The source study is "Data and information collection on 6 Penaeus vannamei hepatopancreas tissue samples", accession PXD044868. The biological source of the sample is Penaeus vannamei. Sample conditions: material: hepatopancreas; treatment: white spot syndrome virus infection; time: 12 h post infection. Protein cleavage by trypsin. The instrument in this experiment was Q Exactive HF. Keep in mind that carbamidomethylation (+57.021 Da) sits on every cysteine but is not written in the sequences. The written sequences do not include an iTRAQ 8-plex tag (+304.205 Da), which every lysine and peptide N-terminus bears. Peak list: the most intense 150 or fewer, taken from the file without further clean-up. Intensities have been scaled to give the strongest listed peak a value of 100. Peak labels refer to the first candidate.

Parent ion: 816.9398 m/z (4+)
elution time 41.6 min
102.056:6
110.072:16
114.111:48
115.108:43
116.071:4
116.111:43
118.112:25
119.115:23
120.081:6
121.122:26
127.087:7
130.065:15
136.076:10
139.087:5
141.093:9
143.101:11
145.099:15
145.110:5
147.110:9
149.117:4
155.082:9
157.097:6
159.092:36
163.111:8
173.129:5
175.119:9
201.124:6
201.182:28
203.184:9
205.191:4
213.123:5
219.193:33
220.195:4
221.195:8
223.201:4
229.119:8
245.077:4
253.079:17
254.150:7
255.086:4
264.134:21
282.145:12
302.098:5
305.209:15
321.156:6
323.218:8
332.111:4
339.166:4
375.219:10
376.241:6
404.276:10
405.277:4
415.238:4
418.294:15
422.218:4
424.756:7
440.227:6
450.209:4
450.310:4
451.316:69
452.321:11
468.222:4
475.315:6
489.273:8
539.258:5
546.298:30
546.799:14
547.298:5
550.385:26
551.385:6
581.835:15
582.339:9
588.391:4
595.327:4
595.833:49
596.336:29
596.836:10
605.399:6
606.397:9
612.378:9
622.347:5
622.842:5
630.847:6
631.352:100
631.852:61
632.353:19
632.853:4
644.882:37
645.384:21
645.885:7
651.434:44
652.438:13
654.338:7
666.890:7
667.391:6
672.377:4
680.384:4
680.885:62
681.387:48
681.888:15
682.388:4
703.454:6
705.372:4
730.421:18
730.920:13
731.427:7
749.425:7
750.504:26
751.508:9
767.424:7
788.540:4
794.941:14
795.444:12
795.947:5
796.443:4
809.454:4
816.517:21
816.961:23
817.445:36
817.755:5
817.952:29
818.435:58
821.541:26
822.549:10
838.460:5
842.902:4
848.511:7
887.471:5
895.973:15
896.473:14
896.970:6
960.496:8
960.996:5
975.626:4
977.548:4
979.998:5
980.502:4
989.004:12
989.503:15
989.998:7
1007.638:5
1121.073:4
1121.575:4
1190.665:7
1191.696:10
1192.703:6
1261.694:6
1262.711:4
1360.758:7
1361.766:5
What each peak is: y1 451.316; y2 550.385; y3 651.434; y4 750.504; y5 821.541; y8 1191.696; y9++ 644.882; b1 418.294; b2 475.315; b3 612.378; b4 749.425; b4++ 375.219; b5 848.511; b5++ 424.756; b6 977.548; b6++ 489.273; b7++ 546.298; b8 1190.665; b8++ 595.833; b9 1261.694; b9++ 631.352; b10 1360.758; b10++ 680.885; b11++ 730.421; b12++ 794.941; b13++ 838.460; b14++ 895.973; b15++ 960.496; b16++ 989.004; b9-H2O++ 622.347; b9-NH3++ 622.842; b10-NH3++ 672.377; b16-H2O++ 979.998; internal-GP-CO 127.087; internal-GP 155.082; internal-VT-CO 173.129; internal-VT 201.124; internal-VE 229.119; internal-DE 245.077; internal-PPS-H2O 264.134; internal-PPS 282.145; internal-DEG 302.098; internal-ESD 332.111; internal-GPPS 339.166; internal-PPSW 468.222; internal-PPSWA 539.258; Imm-E 102.056; Imm-H 110.072; Imm-W 159.092; reporter 114.111; reporter 115.108; reporter 116.111; reporter 118.112; reporter 119.115; reporter 121.122; y1 13C 452.321; b7++ 13C 546.799; b7++ 13C2 547.298; y2 13C 551.385; b8++ 13C 596.336; b8++ 13C2 596.836; b9++ 13C 631.852; b9++ 13C2 632.353; b9++ 13C3 632.853; y9++ 13C 645.384; y9++ 13C2 645.885; y3 13C 652.438; b10++ 13C 681.387; b10++ 13C2 681.888; b10++ 13C3 682.388; b11++ 13C 730.920; b11++ 13C2 731.427; y4 13C 751.508; b12++ 13C 795.444; b12++ 13C2 795.947; b12++ 13C3 796.443; y5 13C 822.549; b14++ 13C 896.473; b14++ 13C2 896.970; b15++ 13C 960.996; b16-H2O++ 13C 980.502; b16++ 13C 989.503; b16++ 13C2 989.998; y8 13C 1192.703; b10 13C 1361.766
ID: LGHHVENVAVVESDEGPPSWAVTVK (prob. 99%)
PTMs: only the fixed ones
Formula: C132[13C]14H230N38[15N]2O44
Theoretical neutral mass: 3263.7400 Da
Mass error: -3.0 ppm
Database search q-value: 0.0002
Measured neutral mass: 3263.730 Da
Order taken from the database: P18-W20